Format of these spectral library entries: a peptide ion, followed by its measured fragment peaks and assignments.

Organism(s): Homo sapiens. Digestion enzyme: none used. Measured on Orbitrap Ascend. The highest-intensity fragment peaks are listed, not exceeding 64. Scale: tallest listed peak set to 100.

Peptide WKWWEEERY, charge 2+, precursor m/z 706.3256
{120.081, 3}, {129.102, 10}, {133.086, 2}, {136.076, 3} (Imm-Y), {139.087, 1}, {159.092, 8} (Imm-W),
{165.055, 1}, {170.060, 9}, {173.129, 1}, {182.081, 3} (y1+), {184.108, 1}, {233.165, 1},
{263.154, 2}, {270.160, 6}, {298.155, 25} (b2-NH3+), {298.177, 1}, {315.182, 8} (b2+), {338.182, 2} (y2+),
{343.177, 2}, {463.748, 3}, {467.226, 5} (y3+), {489.222, 1}, {501.263, 9} (b3+), {540.728, 1} (y7-NH3++),
{544.773, 2}, {596.270, 3} (y4+), {615.790, 2} (b8++), {635.265, 1}, {692.091, 1}, {697.813, 2} (precursor-NH3++),
{725.310, 7} (y5+), {748.325, 1}, {911.390, 32} (y6+), {916.394, 1}, {934.407, 4}, {1080.436, 2} (y7-NH3+),
{1097.470, 100} (y7+), {1225.566, 17} (y8+), {1237.579, 1}, {1249.587, 2}, {1268.759, 1}, {1366.624, 8},
{1411.642, 40} (precursor+)
ID confidence: firm

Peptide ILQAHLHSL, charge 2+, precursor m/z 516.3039
{110.071, 7} (Imm-H), {125.060, 3}, {133.086, 13}, {155.071, 10}, {173.081, 3}, {177.112, 4},
{195.123, 4}, {199.097, 5}, {199.181, 61} (a2+), {205.119, 5}, {219.134, 17} (y2+), {225.099, 4} (int. HS),
{227.176, 18} (b2+), {239.149, 5}, {242.150, 6} (int. LQ), {243.123, 6}, {251.150, 7} (int. HL), {261.134, 7},
{287.149, 4}, {305.160, 14}, {322.189, 4} (int. AHL), {338.184, 8} (y3-H2O+), {349.186, 6}, {355.235, 8} (b3+),
{356.193, 21} (y3+), {385.210, 4}, {411.223, 5}, {433.214, 5}, {442.245, 4} (b8-NH3++), {450.246, 9} (int. LQAH),
{455.250, 7}, {459.247, 5} (int. AHLH), {469.278, 11} (y4+), {499.276, 87}, {535.335, 6} (a5+), {546.278, 4},
{559.310, 3}, {563.330, 10} (b5+), {570.277, 6}, {587.305, 8}, {588.328, 5} (y5-H2O+), {606.337, 22} (y5+),
{629.310, 4}, {657.310, 4}, {659.363, 8} (y6-H2O+), {673.316, 7}, {674.339, 7}, {676.415, 8} (b6+),
{677.372, 39} (y6+), {700.388, 11}, {728.376, 6}, {769.410, 3}, {770.395, 16}, {785.480, 16} (a7+),
{787.423, 62} (y7-H2O+), {788.409, 53} (y7-NH3+), {805.432, 80} (y7+), {813.475, 29} (b7+), {827.442, 3}, {855.483, 4},
{900.506, 32} (b8+), {918.517, 95} (y8+), {1013.592, 27}, {1031.600, 100} (precursor+)
ID confidence: firm

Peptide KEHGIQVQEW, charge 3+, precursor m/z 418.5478
{118.123, 6}, {129.102, 7}, {131.086, 6}, {136.076, 10}, {137.060, 6}, {149.023, 20},
{155.071, 5}, {159.092, 32} (Imm-W), {163.075, 6}, {177.091, 6}, {183.102, 5}, {188.071, 100},
{189.091, 6}, {205.087, 5}, {205.097, 16} (y1+), {239.154, 8}, {240.135, 4} (b2-H2O+), {241.083, 6},
{258.109, 5}, {259.097, 4}, {259.123, 12}, {263.154, 8}, {271.116, 8}, {273.181, 5},
{283.133, 6}, {291.113, 15}, {301.144, 4}, {316.130, 11} (y2-H2O+), {337.109, 5}, {337.144, 6},
{338.676, 13} (b6-NH3++), {347.129, 8}, {347.151, 6}, {348.189, 5}, {355.120, 7}, {355.154, 11},
{357.132, 6}, {361.164, 7}, {363.155, 6}, {365.104, 5}, {365.140, 22}, {366.163, 10},
{383.115, 13}, {383.152, 41}, {383.186, 15}, {400.984, 10}, {401.123, 17}, {401.161, 52},
{401.197, 10}, {401.228, 5}, {429.763, 5}, {460.751, 7} (b8++), {511.293, 6}, {539.241, 6},
{565.307, 10} (b5+), {676.340, 9} (b6-NH3+), {693.368, 40} (b6+), {734.420, 4}, {792.435, 33} (b7+), {804.401, 5},
{809.462, 7}, {903.462, 7} (b8-NH3+), {920.495, 5} (b8+), {1146.278, 4}
ID confidence: firm